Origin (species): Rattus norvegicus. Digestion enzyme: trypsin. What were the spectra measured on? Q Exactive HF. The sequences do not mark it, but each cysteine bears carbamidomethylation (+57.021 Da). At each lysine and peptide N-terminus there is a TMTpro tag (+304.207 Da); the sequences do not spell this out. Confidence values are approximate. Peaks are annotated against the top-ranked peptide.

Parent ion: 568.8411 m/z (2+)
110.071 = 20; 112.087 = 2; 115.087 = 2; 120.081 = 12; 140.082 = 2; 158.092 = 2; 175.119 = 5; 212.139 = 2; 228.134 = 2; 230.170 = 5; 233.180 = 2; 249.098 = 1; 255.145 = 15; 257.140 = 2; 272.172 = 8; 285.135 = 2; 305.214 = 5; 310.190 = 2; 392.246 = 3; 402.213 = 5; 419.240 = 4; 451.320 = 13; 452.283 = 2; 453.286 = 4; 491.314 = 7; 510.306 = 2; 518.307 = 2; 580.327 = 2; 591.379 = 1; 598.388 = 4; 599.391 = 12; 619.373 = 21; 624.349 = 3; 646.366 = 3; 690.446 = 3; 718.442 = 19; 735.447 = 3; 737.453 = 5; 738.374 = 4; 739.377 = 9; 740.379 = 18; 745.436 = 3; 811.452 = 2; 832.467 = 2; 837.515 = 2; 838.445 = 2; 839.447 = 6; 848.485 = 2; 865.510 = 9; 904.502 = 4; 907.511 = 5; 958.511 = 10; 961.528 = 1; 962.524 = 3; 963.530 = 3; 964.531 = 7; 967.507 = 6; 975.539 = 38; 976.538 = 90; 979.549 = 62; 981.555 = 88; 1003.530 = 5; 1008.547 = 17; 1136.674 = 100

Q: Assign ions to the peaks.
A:
175.119  y1 +R
272.172  y2 +P
419.240  y3 +F
518.307  y4 +V
646.366  y5 +Q
745.436  y6 +V
392.246  b1 +S
491.314  b2 +V
619.373  b3 +Q
718.442  b4 +V
865.510  b5 +F
158.092  y1-NH3
255.145  y2-NH3
402.213  y3-NH3
848.485  b5-NH3
591.379  a3
690.446  a4
837.515  a5
1136.674  parent
112.087  R-NH3 immonium
120.081  F immonium
305.214  whole tag

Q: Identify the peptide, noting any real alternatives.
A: SVQVFPR [99%]

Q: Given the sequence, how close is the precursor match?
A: That is an error of +0.2 ppm, since the calculated m/z is 568.8410.

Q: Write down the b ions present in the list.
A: b1, b2, b3, b4 and b5.